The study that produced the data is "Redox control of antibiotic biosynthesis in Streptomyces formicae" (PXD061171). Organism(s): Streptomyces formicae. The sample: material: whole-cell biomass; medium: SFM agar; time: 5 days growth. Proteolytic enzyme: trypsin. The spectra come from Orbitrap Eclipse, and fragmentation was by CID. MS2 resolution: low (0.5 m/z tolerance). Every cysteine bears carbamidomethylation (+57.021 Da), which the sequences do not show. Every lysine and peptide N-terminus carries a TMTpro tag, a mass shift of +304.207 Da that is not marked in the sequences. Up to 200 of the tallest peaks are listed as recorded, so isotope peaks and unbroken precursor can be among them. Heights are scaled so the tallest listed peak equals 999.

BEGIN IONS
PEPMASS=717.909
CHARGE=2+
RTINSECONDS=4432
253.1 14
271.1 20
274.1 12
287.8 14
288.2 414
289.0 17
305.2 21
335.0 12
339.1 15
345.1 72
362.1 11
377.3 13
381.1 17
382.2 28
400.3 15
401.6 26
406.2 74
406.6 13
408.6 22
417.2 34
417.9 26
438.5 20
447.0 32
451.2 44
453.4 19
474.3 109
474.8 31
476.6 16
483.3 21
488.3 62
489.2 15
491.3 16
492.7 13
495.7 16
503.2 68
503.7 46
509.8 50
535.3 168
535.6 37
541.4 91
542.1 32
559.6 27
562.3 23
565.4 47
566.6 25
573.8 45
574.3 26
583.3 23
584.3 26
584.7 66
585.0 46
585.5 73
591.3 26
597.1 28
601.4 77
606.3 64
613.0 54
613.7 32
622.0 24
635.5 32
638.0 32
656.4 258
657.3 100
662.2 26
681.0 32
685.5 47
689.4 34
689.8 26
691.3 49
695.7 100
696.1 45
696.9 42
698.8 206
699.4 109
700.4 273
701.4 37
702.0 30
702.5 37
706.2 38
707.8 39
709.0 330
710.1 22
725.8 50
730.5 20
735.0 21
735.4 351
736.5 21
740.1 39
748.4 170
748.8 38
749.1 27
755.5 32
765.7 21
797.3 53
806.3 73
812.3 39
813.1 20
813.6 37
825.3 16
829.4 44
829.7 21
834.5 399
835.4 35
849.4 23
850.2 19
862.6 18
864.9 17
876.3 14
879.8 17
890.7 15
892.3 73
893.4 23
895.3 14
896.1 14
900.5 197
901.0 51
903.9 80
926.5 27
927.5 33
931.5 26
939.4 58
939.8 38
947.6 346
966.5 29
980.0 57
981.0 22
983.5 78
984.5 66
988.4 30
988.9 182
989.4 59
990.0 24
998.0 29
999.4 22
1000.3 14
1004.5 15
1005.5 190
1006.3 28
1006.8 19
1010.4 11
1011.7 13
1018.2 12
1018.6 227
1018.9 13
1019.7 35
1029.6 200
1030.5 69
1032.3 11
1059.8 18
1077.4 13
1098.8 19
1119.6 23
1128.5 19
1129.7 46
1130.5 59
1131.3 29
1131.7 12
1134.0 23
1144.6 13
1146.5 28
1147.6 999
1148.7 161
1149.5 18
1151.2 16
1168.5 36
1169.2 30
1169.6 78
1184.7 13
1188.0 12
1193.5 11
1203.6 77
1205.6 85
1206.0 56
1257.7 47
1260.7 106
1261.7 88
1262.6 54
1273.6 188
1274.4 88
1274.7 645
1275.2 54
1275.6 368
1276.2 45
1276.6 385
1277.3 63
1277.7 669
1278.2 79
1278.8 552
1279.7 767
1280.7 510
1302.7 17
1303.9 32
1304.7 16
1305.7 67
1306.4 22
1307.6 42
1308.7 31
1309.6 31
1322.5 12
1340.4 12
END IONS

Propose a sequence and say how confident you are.
TEAEVLAELR - high, 99%

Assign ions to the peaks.
1147.6 is b8, 288.2 is y2, 834.5 is b5, 735.4 is b4, 947.6 is b6, 709.0 is parent-H2O++, 700.4 is y6, 1018.6 is b7, 1029.6 is y9, 900.5 is y8, 535.3 is b2, 1148.7 is b8 isotope, 1260.7 is b9, 1261.7 is b9 isotope, 601.4 is y5, 406.2 is b1, 1030.5 is y9 isotope, 606.3 is b3, 488.3 is y4, 701.4 is y6 isotope, 835.4 is b5 isotope, 417.2 is y3, 584.3 is y5-NH3, 736.5 is b4 isotope, 489.2 is y4 isotope

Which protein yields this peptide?
Glycine dehydrogenase (decarboxylating) (gcvP, A0A291Q3R1), residues 67 to 76.